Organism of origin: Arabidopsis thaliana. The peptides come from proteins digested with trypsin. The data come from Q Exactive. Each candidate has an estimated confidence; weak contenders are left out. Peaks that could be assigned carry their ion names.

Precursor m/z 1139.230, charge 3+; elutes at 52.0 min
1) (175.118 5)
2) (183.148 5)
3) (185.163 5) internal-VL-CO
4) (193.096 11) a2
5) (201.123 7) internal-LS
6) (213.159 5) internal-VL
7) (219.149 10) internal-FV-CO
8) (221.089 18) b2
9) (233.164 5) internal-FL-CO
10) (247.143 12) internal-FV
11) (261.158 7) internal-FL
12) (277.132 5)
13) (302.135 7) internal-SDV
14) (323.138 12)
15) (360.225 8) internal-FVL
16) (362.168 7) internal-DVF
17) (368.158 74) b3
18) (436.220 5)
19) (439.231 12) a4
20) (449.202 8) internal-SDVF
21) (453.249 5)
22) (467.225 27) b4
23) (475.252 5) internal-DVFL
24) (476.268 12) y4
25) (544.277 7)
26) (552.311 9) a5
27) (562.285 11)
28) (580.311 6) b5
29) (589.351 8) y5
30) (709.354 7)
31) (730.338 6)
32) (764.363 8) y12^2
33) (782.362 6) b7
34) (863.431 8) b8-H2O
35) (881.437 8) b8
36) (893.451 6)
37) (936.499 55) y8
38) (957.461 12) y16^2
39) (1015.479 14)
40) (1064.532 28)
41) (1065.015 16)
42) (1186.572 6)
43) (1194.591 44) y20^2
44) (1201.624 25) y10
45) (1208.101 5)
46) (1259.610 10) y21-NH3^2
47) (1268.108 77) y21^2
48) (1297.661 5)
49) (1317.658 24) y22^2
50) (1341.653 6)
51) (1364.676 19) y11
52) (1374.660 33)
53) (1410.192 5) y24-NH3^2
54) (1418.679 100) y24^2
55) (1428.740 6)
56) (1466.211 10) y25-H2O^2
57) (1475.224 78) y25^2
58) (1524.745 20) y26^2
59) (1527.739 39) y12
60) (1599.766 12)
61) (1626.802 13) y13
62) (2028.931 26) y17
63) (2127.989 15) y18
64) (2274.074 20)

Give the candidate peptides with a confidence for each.
GYFVLSDVFLFVDEGTVYYHQPSYLSEIK
Confidence in the match: 0.99
Lower-ranked matches: none close

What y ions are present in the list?
y4, y5, y8, y10, y11, y12, y13, y16, y17, y18, y20, y21, y22, y24, y25 and y26.

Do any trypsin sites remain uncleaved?
No.

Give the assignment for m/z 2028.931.
At m/z 2028.931: y17, corresponding to the last 17 residues (DEGTVYYHQPSYLSEIK), charge 1+.

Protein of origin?
Uncharacterized protein (AN1_LOCUS24596, A0A5S9YAR6), residues 120 to 148 (not unique: other genes encoding it, 3).